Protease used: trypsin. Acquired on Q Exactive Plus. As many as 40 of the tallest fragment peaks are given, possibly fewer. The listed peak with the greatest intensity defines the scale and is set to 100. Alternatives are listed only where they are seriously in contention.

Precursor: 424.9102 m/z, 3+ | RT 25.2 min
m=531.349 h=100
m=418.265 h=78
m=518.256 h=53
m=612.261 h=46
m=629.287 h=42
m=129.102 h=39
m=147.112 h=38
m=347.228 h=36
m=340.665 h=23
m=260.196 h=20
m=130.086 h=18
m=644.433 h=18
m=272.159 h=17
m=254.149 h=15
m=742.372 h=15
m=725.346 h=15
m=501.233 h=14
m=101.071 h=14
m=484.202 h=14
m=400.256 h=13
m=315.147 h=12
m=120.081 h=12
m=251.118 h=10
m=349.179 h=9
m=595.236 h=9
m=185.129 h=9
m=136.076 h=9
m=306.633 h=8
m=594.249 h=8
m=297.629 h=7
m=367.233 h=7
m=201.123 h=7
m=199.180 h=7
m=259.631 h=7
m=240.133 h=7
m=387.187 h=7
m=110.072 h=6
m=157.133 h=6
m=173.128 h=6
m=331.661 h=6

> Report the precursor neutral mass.
The m/z less the proton mass (1.00728), all multiplied by 3, is 1271.709 Da.

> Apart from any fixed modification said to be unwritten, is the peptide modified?
No, nothing to report.

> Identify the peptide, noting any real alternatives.
1. KEENQLIASLK, probability 0.99

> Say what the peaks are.
y5 (531.349); y4 (418.265); b5-NH3 (612.261); b5 (629.287); y1-H2O (129.102); y1 (147.112); y3 (347.228); y2 (260.196); y1-NH3 (130.086); y6 (644.433); internal-IAS (272.159); internal-IAS-H2O (254.149); b6 (742.372); b6-NH3 (725.346); b4 (501.233); Imm-Q (101.071); b4-NH3 (484.202); y4-H2O (400.256); b5++ (315.147); b4++ (251.118); internal-IA (185.129); b5-NH3++ (306.633); y4-NH3++ (201.123); b2-H2O (240.133); b3 (387.187); internal-IA-CO (157.133)

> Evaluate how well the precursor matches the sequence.
Theoretical m/z 424.9101; mass error +0.2 ppm.

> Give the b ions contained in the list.
b3, b4, b5 and b6.